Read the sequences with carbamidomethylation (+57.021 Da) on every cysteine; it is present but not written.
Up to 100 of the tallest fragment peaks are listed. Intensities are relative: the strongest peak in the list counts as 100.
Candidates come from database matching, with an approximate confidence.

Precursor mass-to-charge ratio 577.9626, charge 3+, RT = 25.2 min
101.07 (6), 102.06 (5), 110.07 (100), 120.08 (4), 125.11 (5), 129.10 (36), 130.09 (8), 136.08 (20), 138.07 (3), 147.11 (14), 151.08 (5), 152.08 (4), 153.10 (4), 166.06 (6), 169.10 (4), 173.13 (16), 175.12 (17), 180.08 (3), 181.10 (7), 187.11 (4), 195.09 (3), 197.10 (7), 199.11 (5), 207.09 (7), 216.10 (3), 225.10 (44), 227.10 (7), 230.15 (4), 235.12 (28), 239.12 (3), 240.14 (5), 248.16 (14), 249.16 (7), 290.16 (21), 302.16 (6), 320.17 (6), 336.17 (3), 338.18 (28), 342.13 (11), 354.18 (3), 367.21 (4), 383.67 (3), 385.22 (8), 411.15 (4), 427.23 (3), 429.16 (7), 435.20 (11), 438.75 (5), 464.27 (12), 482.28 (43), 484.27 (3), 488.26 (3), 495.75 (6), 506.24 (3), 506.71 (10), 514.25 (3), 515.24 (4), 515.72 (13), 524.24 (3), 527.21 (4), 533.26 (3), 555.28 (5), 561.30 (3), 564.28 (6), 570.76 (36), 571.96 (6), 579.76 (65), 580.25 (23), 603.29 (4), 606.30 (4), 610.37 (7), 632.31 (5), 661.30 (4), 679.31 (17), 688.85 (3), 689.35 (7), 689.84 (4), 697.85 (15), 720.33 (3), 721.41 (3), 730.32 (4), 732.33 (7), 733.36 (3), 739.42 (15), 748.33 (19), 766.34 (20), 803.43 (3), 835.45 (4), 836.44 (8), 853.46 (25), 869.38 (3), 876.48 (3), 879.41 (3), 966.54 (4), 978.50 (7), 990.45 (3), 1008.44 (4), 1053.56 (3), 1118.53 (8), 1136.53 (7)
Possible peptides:
1. HSLPEDSINEKPHTK, secure
Mods: none
Molecular formula: C74H118N22O26
Calculated mass: 1730.8588 Da
Error: +4.2 ppm
Share of listed intensity explained: 55%
Backbone bonds with an ion: 11 of 14
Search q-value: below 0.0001
Precursor neutral mass: 1730.866 Da
Order not shown by the fragments: H1-S2, P4-E5, N9-E10
Interpreted peaks:
| m/z | ion |
|---|---|
| 147.11 | y1 |
| 248.16 | y2 |
| 385.22 | y3 |
| 482.28 | y4 |
| 610.37 | y5 |
| 853.46 | y7 |
| 427.23 | y7^2+ |
| 966.54 | y8 |
| 1053.56 | y9 |
| 697.85 | y12^2+ |
| 225.10 | b2 |
| 338.18 | b3 |
| 564.28 | b5 |
| 679.31 | b6 |
| 766.34 | b7 |
| 383.67 | b7^2+ |
| 129.10 | y1-H2O |
| 130.09 | y1-NH3 |
| 230.15 | y2-H2O |
| 367.21 | y3-H2O |
| 464.27 | y4-H2O |
| 721.41 | y6-H2O |
| 835.45 | y7-H2O |
| 836.44 | y7-NH3 |
| 688.85 | y12-H2O^2+ |
| 207.09 | b2-H2O |
| 320.17 | b3-H2O |
| 661.30 | b6-H2O |
| 748.33 | b7-H2O |
| 197.10 | a2 |
| 571.96 | parent-H2O^3+ |
| 199.11 | PE-CO internal |
| 227.10 | PE internal |
| 235.12 | PH internal |
| 239.12 | HT internal |
| 336.17 | PHT internal |
| 342.13 | PED internal |
| 429.16 | PEDS internal |
| 102.06 | E immonium |
| 110.07 | H immonium |
Probable co-eluting peptide: LGIHEDAQNR (2+), giving y1 175.12, y4 488.26, y5 603.29, y6 732.33, y7 869.38

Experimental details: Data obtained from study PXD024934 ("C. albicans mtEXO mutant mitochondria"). Derived from Candida albicans. Peptides were produced with trypsin as the protease. Fragmentation by HCD; spectra measured on LTQ Orbitrap Elite.